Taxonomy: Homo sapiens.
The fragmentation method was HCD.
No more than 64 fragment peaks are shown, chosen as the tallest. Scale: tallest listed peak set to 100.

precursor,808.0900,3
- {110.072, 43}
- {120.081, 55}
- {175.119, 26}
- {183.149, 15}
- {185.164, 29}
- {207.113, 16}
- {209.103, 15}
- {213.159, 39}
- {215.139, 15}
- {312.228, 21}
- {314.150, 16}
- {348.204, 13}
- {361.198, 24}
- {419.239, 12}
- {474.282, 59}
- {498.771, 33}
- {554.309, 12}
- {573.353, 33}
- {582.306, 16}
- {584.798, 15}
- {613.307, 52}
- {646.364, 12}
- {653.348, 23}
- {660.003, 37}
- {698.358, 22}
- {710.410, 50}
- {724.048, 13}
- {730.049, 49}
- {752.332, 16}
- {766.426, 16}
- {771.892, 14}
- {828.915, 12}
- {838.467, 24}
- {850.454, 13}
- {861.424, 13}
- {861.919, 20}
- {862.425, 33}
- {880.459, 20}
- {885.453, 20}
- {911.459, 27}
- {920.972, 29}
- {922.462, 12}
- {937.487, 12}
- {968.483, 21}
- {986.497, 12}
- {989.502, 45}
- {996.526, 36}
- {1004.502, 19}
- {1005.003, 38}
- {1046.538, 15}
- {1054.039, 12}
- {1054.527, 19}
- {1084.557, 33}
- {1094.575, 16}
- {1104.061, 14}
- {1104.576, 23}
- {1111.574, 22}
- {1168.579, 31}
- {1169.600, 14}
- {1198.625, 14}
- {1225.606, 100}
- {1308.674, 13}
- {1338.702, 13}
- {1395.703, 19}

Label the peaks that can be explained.
* 110.072 = imm H
* 120.081 = imm F
* 175.119 = y1+
* 185.164 = VL-CO internal
* 207.113 = a2+
* 209.103 = HA internal
* 213.159 = VL internal
* 314.150 = b3-H2O+
* 348.204 = PLH internal
* 361.198 = y2+
* 419.239 = PLHA internal
* 474.282 = y3+
* 498.771 = y8++
* 554.309 = a5+
* 573.353 = y4+
* 582.306 = b5+
* 584.798 = y10++
* 613.307 = y11++
* 646.364 = PLHALN internal
* 653.348 = b6+
* 698.358 = y13++
* 710.410 = y5+
* 730.049 = y20+++
* 766.426 = b7+
* 771.892 = y14++
* 828.915 = y15++
* 838.467 = y6+
* 880.459 = b8+
* 885.453 = y16++
* 920.972 = y17++
* 989.502 = y18++
* 996.526 = y8+
* 1084.557 = b10+
* 1094.575 = y20++
* 1111.574 = y9+
* 1168.579 = y10+
* 1225.606 = y11+
* 1338.702 = y12+
* 1395.703 = y13+

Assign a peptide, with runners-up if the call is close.
FSPLHALNFGIGGDGTQHVLWR
Estimated probability: 0.90
Lower-ranked matches: none in contention